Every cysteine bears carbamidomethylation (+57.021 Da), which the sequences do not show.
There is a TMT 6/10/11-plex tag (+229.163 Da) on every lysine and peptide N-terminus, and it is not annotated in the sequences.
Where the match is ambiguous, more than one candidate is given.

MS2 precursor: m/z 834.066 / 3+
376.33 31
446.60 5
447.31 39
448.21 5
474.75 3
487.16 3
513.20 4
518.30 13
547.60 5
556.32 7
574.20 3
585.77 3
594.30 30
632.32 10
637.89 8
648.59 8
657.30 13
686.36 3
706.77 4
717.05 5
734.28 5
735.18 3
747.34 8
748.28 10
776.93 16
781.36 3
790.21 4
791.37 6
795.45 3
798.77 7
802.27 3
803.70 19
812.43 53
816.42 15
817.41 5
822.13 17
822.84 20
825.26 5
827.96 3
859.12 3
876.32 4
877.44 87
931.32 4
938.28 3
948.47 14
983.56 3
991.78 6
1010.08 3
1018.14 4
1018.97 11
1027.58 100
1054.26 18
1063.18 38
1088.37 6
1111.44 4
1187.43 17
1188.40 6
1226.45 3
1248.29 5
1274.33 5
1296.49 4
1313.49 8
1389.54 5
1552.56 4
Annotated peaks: y1 +K = 376.33, y2 +A = 447.31, y3 +A = 518.30, y4 +N = 632.32, y5 +D = 747.34, y7 +NS = 948.47, y7²⁺ = 474.75, y8 +Y = 1111.44, y9 +D = 1226.45, y10 +S = 1313.49, y10²⁺ = 657.30, y11²⁺ +V = 706.77, y13²⁺ +PN = 812.43, b3 +EGA = 487.16, b4 +S = 574.20, b6 +SS = 748.28, b9 +EPN = 1088.37, b10 +V = 1187.43, b10²⁺ = 594.30, b11²⁺ +S = 637.89, b12 +D = 1389.54, b13 +Y = 1552.56, b13²⁺ = 776.93, b17²⁺ = 991.78, b18²⁺ +A = 1027.58, b19²⁺ +A = 1063.18, y6-H2O = 816.42, y10-NH3 = 1296.49, b12-H2O²⁺ = 686.36, b15²⁺ or b7 = 877.44, y2+i = 448.21, b10+i = 1188.40
Candidate: EGASSSEPNVSDYNSDNAAK
Posterior probability: 99%
Formula: C97[13C]8H164N26[15N]2O42; Backbone bonds with an ion: 14 of 19; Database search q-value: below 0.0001; Protein match: Diacylglycerol kinase gamma (Dgkg, Q91WG7); Protein's organism: Mus musculus; Neutral mass: 2499.176 Da

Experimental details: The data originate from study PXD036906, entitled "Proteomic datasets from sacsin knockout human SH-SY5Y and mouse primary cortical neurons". Material from Mus musculus was analysed. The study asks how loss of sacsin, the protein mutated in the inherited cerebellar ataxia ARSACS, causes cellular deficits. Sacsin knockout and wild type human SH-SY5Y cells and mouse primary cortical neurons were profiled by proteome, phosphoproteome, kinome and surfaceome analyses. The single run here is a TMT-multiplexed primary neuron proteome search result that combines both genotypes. The enzyme used for digestion was trypsin. Note that fragmentation was by CID. Fragment m/z values are accurate only to about 0.5.